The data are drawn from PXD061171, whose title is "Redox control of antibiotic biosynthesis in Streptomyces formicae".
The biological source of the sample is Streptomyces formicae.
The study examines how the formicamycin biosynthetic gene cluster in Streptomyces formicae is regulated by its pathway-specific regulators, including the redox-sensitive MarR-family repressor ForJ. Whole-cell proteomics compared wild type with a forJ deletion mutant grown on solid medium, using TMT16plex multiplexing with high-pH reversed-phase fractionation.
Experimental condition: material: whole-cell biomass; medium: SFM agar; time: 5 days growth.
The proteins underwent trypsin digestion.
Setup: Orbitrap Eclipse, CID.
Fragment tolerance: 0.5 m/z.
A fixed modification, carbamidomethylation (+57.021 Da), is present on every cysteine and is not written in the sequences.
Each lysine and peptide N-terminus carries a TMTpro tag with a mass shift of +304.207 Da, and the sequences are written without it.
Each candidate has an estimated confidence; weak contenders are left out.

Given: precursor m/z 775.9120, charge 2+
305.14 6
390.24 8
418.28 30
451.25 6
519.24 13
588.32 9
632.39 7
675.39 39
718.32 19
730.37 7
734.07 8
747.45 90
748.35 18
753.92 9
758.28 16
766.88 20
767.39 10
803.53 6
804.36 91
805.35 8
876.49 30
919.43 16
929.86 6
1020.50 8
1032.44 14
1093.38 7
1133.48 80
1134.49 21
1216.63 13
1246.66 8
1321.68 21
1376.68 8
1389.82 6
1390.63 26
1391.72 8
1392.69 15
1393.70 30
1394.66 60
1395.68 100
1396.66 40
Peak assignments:
y5	588.32
y6	675.39
y7	804.36
y8	919.43
y9	1032.44
y10	1133.48
b1	418.28
b2	519.24
b3	632.39
b4	747.45
b5	876.49
b7	1020.50
b9	1216.63
b10	1376.68
y8-18^2	451.25
b4-17	730.37
a1	390.24
precursor-18^2	766.88
b4 isotope	748.35
y7 isotope	805.35
y10 isotope	1134.49
Best match: ITLDESGPVCR
Probability correct: 99%
Runners-up: none found
Monoisotopic mass: 1549.8095 Da
Intensity explained: 57%
Termini: one end was not made by the enzyme